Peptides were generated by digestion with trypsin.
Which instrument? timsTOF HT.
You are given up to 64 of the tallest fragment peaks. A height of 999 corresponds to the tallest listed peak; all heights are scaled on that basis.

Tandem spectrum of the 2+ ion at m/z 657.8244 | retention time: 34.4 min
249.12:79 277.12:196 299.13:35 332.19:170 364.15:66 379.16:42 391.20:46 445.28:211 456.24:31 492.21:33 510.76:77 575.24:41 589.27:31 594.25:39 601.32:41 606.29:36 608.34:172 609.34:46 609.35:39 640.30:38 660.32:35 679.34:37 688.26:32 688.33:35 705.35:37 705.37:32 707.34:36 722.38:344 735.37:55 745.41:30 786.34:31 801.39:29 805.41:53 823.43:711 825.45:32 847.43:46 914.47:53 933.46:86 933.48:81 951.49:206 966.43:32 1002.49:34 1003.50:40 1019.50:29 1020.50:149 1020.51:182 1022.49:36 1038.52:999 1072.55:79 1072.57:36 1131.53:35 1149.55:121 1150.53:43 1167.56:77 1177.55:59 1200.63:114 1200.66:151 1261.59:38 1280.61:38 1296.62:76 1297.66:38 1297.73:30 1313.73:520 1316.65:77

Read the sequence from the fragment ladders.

The precursor has m/z 657.8244 and charge 2+, which gives a neutral mass of 1313.634 Da.

y series, read from the C-terminus, starting from water plus a proton (19.018):
y 332.19: +313.17 = a gap that this step does not resolve
y 445.28: +113.09 = L/I
y 608.34: +163.06 = Y
y 722.38: +114.04 = N
y 823.43: +101.05 = T
y 951.49: +128.06 = Q
y 1038.52: +87.03 = S
y 1167.56: +129.04 = E
Last y ion to MH+: 147.08 = F

Series: b; read from: N-terminus; start: a proton (1.007):
b2 277.12: +276.11 = a gap that could be E + F
b3 364.15: +87.03 = S
b4 492.21: +128.06 = Q

These singly charged ions give only part of the sequence: FESQTNYL<gap 313.17>. L = Leu or Ile.

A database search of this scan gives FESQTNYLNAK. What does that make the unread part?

Gap 313.17 -> NAK (313.175)
The whole peptide comes to 1313.625 Da, against 1313.634 measured.

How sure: 0.99
Ions assigned:
249.12: a2
277.12: b2
332.19: y3
364.15: b3
379.16: internal TNY
391.20: internal NYL
445.28: y4
492.21: b4
510.76: y9-H2O 2+
575.24: b5-H2O
608.34: y5
705.35: y6-NH3
722.38: y6
823.43: y7
933.48: y8-H2O
951.49: y8
1020.51: y9-H2O
1038.52: y9
1149.55: y10-H2O
1167.56: y10